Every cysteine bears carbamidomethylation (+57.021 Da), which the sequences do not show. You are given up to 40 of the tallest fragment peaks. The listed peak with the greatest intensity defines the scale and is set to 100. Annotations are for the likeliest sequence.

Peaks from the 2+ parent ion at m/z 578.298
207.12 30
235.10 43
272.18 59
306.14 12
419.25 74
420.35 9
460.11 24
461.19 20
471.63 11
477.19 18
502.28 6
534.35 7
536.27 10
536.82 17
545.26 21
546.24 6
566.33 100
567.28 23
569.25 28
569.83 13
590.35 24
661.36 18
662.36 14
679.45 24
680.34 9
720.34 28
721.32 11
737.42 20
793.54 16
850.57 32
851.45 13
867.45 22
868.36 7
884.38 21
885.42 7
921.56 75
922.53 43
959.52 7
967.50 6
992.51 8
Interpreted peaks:
y2 +PR	272.18
y3 +F	419.25
y4 +F	566.33
y5 +I	679.45
y6 +N	793.54
y7 +G	850.57
y8 +A	921.56
y9 +A	992.51
b2 +YA	235.10
b3 +A	306.14
b5 +GN	477.19
b6 +I	590.35
b7 +F	737.42
b8 +F	884.38
b7-NH3	720.34
b8-NH3	867.45
a2	207.12
p-H2O²⁺	569.25
y3+i	420.35
y4+i	567.28
y5+i	680.34
b7-NH3+i	721.32
y7+i	851.45
b8-NH3+i	868.36
b8+i	885.42
y8+i	922.53
Peptide: YAAGNIFFPR (prob. 99%)
Mods: none; Theoretical neutral mass: 1154.5873 Da; Bonds covered: 8 of 9; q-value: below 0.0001; Protein: Glutamate synthase [NADH] (AB1Y20_018047, A0AB34JQM8); Measured neutral mass: 1154.581 Da

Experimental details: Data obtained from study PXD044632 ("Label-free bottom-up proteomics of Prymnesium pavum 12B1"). The biological material was derived from Prymnesium parvum. Recorded for this sample: strain: 12B1; material: lyophilized cell pellet; extract: tryptic peptides (urea/SDS lysate). Enzyme: trypsin. Fragmentation: CID; instrument: Orbitrap Fusion. Fragment masses are of low resolution, good to about 0.5 m/z.